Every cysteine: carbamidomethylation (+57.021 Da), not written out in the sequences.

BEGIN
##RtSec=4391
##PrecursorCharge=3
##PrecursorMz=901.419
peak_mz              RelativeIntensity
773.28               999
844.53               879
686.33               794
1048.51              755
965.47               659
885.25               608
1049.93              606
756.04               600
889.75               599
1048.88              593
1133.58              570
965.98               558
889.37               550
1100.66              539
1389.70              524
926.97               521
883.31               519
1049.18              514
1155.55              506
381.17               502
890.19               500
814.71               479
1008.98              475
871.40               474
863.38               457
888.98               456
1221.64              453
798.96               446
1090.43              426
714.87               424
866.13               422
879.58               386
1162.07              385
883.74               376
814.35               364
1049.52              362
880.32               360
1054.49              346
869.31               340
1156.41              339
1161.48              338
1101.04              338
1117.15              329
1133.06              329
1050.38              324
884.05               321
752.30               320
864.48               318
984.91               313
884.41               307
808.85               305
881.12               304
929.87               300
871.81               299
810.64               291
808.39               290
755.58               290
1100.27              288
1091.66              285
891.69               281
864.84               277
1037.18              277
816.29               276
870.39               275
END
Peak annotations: 381.17 y3; 686.33 y6; 714.87 b16++; 773.28 y7; 816.29 a10; 844.53 y8 or b10; 864.84 b19++; 929.87 y18++ or b20++; 965.47 b21++; 1008.98 b22++; 1090.43 y10; 1161.48 b25++
Sequence: GGLASGQGTDASQVQAALDMASSFASM(+15.99)K [uncertain, 60%]
Measured neutral mass: 2701.235 Da

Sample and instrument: Organism(s): Arabidopsis thaliana. Recorded for this sample: strain: Col-0; material: seedlings; time: 12 days growth; extract: Strep-Tactin affinity purification of TST-AGO1 complexes. Digestion: trypsin. The spectra come from Orbitrap Fusion, and fragmentation was by CID. MS2 resolution: low (0.5 m/z tolerance).